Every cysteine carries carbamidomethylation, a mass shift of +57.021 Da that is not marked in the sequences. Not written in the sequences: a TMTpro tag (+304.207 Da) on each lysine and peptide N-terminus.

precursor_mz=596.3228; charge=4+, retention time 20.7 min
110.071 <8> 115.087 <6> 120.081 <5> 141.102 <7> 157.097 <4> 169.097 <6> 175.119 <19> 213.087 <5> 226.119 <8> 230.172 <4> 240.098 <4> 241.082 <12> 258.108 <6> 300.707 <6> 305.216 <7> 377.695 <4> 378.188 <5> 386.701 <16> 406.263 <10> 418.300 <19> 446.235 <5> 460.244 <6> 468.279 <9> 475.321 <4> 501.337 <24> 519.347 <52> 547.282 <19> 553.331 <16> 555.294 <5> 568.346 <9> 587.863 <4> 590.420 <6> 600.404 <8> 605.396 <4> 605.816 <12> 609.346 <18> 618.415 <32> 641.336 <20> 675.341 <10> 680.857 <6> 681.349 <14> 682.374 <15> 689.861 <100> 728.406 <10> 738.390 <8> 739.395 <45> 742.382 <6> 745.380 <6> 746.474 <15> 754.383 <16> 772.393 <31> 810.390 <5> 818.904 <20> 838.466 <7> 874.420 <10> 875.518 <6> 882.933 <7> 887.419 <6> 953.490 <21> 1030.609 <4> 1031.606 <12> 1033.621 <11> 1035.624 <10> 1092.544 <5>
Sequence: LTVQEEPATTNREPSHIR
Probability: 0.99
Error: -0.1 ppm; Bond coverage: 12 of 17; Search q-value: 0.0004; Observed mass: 2381.262 Da
Interpreted peaks:
m/z 689.86: y12 2+
m/z 519.35: b2
m/z 618.42: b3
m/z 501.34: b2-H2O
m/z 641.34: y11 2+
m/z 818.90: y14 2+
m/z 418.30: b1
m/z 175.12: y1
m/z 609.35: y5
m/z 754.38: y13 2+
m/z 746.47: b4
m/z 681.35: y12-NH3 2+
m/z 605.82: y10 2+
m/z 874.42: y15-NH3 2+
m/z 110.07: imm(H)
m/z 738.39: y6
m/z 600.40: b3-H2O
m/z 141.10: PA-CO internal
m/z 882.93: y15 2+
m/z 305.22: cleaved tag
m/z 875.52: b5
m/z 460.24: y12 3+
m/z 258.11: QE internal
m/z 745.38: y13-H2O 2+
m/z 590.42: a3
m/z 680.86: y12-H2O 2+
m/z 169.10: PA internal
m/z 1092.54: y9-NH3
m/z 555.29: y9 2+
m/z 810.39: y14-NH3 2+
m/z 240.10: QE-H2O internal

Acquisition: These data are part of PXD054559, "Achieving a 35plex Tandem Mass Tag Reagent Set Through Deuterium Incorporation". The analysed material came from Homo sapiens. Sample details: material: cells. Digestion protease: trypsin. The fragmentation method was HCD.